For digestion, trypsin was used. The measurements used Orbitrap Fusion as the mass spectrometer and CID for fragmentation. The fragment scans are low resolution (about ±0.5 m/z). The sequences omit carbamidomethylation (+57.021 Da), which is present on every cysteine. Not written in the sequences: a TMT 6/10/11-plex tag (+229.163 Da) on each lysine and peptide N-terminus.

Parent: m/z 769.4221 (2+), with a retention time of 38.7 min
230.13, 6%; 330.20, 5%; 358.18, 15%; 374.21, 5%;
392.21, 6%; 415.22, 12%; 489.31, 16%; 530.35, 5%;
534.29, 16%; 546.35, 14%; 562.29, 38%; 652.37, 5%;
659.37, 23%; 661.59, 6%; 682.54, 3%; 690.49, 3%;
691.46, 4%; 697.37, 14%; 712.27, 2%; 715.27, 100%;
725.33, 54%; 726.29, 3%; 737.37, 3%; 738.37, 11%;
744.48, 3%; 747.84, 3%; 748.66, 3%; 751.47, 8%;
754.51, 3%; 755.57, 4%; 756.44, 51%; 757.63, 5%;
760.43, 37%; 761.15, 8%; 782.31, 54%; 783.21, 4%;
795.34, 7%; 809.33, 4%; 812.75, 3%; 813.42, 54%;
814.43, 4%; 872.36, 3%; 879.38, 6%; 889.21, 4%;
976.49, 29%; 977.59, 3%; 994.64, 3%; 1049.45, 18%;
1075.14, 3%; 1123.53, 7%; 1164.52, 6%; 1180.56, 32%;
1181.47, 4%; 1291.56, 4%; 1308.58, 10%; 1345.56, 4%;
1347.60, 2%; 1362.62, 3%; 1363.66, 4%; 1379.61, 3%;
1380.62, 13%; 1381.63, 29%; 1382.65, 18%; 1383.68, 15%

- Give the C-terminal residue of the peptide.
  Lysine, K.

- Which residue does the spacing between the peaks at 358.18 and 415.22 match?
  Gap of 57.04 observed, consistent with residue mass 57.02 for glycine (G).

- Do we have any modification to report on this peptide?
  Yes, the peptide bears oxidation on P7 and oxidation on P9.

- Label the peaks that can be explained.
  y2	489.31
y3	546.35
y4	659.37
y5	756.44
y6	813.42
y7	976.49
y8	1123.53
y9	1180.56
b1	358.18
b2	415.22
b3	562.29
b4	725.33
b5	782.31
b6	879.38
b8	1049.45
y5-18	738.37
a1	330.20
a3	534.29
a4	697.37
p-18(2+)	760.43
b4 M+1	726.29
y5 M+1	757.63
b5 M+1	783.21
y6 M+1	814.43
y7 M+1	977.59
y9 M+1	1181.47

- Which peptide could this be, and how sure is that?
  QGFYGPP[Oxidation]GP[Oxidation]K - probable, 90%

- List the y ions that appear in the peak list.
  y2, y3, y4, y5, y6, y7, y8 and y9.

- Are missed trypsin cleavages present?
  It has none.